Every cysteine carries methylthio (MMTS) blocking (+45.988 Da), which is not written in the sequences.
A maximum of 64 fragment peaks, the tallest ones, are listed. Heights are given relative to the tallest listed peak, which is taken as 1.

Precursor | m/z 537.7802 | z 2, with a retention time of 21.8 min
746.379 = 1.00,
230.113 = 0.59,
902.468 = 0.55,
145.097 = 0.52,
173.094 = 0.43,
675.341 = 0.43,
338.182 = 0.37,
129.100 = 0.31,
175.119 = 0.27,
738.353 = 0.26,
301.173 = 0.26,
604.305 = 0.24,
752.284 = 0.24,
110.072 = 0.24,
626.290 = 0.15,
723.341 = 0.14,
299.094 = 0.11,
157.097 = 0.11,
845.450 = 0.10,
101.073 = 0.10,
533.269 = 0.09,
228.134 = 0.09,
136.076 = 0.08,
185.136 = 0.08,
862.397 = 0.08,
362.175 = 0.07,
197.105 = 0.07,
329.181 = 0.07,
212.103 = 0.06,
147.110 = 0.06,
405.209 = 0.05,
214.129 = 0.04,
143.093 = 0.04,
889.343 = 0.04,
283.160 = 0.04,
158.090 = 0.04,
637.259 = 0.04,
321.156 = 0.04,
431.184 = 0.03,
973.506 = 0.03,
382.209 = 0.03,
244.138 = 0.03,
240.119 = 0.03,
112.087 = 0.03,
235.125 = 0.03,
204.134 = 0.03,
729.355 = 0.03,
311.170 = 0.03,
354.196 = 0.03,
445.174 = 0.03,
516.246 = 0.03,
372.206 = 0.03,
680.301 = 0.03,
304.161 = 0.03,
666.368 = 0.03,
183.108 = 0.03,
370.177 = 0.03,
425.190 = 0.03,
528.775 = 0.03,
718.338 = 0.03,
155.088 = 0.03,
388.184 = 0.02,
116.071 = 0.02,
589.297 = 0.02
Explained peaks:
175.12 → y1
304.16 → y2
405.21 → y3
533.27 → y4
604.31 → y5
675.34 → y6
746.38 → y7
845.45 → y8
902.47 → y9
973.51 → y10
173.09 → b2
230.11 → b3
329.18 → b4
388.18 → y3-NH3
516.25 → y4-NH3
729.36 → y7-NH3
212.10 → b3-H2O
311.17 → b4-H2O
382.21 → b5-H2O
145.10 → a2
528.78 → precursor-H2O²⁺
129.10 → GV-CO internal
157.10 → GV internal
228.13 → AGV internal
112.09 → immonium R-NH3
Best match: TAGVAAAQTER [0.99]
PTMs: none
Calculated mass: 1073.5465 Da
Error: -0.6 ppm
Explained intensity: 63%
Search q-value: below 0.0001
Stretches of unproven order: none

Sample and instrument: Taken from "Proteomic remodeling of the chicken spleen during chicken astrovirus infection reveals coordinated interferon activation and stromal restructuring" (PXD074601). Sampled organism(s): Gallus gallus. The study asks how chicken astrovirus infection, linked to white chick syndrome, changes the spleen proteome. Twenty-one-day-old specific-pathogen-free White Leghorn chickens were orally infected with the virus or given PBS, and spleens taken 4 days later were compared by label-free quantitative proteomics and integrated with earlier RNA-seq data. Conditions of this sample: strain: specific-pathogen-free White Leghorn; material: spleen; time: 4 days post-infection. The digest was prepared with trypsin. Measured on Q Exactive.